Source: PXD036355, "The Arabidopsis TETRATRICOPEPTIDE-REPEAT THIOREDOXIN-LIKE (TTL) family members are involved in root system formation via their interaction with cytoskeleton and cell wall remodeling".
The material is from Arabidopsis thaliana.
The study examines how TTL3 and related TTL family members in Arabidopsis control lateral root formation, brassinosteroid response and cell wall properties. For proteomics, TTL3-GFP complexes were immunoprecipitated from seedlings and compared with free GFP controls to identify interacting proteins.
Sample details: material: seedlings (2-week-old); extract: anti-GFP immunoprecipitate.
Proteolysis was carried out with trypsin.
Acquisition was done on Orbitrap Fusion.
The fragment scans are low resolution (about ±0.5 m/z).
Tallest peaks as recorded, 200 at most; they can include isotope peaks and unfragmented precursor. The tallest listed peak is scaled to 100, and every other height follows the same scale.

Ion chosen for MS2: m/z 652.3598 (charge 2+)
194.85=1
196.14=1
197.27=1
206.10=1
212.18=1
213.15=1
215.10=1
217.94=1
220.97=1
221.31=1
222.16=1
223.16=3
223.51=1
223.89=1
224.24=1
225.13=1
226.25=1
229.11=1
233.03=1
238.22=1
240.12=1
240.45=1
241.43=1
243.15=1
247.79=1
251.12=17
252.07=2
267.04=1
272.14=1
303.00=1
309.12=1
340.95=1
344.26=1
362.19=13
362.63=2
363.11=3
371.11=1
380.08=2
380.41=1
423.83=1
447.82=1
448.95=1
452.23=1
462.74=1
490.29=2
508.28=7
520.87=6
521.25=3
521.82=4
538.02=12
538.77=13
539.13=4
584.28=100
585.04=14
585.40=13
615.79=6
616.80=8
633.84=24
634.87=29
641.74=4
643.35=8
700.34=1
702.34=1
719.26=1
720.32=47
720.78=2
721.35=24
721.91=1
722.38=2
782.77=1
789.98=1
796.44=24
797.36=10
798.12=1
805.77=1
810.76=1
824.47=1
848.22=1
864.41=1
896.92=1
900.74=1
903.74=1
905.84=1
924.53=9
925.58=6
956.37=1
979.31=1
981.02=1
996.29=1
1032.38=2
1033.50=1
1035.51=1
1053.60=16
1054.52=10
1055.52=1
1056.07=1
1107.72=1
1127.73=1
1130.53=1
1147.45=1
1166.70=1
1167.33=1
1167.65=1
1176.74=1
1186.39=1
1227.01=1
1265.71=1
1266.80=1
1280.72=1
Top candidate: HLEKPDPSKPR
Reliability: almost certain, 99%
Modified residues: none; Elemental formula: C57H94N18O17; Monoisotopic mass: 1302.7044 Da; Precursor mass error: +0.5 ppm; Intensity explained: 56%; Bond coverage: 4 of 10; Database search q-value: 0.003; Measured neutral mass: 1302.705 Da; Order not shown by the fragments: H1-L2, P5-D6, P7-R11
Fragment annotation:
mz,ion
584.28,y5+
796.44,y7+
924.53,y8+
1053.60,y9+
251.12,b2+
508.28,b4+
720.32,b6+
362.19,b3-H2O+
490.29,b4-H2O+
223.16,a2+
643.35,precursor-H2O++
797.36,y7+ M+1
925.58,y8+ M+1
1054.52,y9+ M+1